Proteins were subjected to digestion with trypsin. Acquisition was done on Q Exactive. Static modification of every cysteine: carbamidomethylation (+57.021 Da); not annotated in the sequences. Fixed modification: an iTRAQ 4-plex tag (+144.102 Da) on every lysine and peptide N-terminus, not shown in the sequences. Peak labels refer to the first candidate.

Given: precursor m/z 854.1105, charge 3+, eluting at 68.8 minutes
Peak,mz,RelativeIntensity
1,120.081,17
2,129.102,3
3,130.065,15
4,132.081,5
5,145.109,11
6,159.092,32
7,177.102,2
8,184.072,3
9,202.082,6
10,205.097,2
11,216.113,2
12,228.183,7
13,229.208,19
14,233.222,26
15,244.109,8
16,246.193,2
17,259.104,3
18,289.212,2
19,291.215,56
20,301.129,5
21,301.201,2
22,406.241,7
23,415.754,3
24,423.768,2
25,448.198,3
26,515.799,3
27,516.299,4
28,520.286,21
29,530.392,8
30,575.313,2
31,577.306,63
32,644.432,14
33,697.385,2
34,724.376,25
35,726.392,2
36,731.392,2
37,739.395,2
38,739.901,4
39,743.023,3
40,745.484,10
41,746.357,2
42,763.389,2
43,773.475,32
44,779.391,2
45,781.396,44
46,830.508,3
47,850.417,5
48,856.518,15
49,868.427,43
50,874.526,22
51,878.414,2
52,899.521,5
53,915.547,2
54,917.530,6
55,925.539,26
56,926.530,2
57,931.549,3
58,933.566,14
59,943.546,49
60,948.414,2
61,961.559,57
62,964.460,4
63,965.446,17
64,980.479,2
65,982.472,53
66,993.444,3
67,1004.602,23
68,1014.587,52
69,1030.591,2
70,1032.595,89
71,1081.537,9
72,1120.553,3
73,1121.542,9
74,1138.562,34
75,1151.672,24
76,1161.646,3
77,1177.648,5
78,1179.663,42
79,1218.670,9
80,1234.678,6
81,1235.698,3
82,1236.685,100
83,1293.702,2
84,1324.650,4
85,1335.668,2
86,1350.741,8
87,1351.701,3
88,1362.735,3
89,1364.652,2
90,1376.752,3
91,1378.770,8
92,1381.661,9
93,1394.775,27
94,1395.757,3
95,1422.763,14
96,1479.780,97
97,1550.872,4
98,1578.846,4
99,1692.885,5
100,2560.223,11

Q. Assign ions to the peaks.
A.
291.215: y1
406.241: y2
520.286: y4
577.306: y5
724.376: y6
781.396: y7
868.427: y8
982.472: y9
1081.537: y10
1138.562: y11
1324.650: y12
1381.661: y13
530.392: b2
644.432: b3
773.475: b4
874.526: b5
961.559: b6
1032.595: b7
1179.663: b8
1236.685: b9
1422.763: b10
1479.780: b11
1578.846: b12
1692.885: b13
763.389: y7-H2O
850.417: y8-H2O
964.460: y9-H2O
965.446: y9-NH3
1120.553: y11-H2O
1121.542: y11-NH3
856.518: b5-H2O
943.546: b6-H2O
1014.587: b7-H2O
1161.646: b8-H2O
1218.670: b9-H2O
731.392: b11-H2O²⁺
745.484: a4
933.566: a6
1004.602: a7
1151.672: a8
1394.775: a10
177.102: int. FG-CO
184.072: int. NS-H2O
202.082: int. NS
205.097: int. FG
216.113: int. GW-CO
244.109: int. GW
259.104: int. NSG
301.129: int. GWG
448.198: int. FGWG
120.081: imm(F)
159.092: imm(W)
145.109: whole tag

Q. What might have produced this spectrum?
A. LKNETSAFGWGVNSGFGGGDK (0.99)

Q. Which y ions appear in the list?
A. y1, y2, y4, y5, y6, y7, y8, y9, y10, y11, y12 and y13.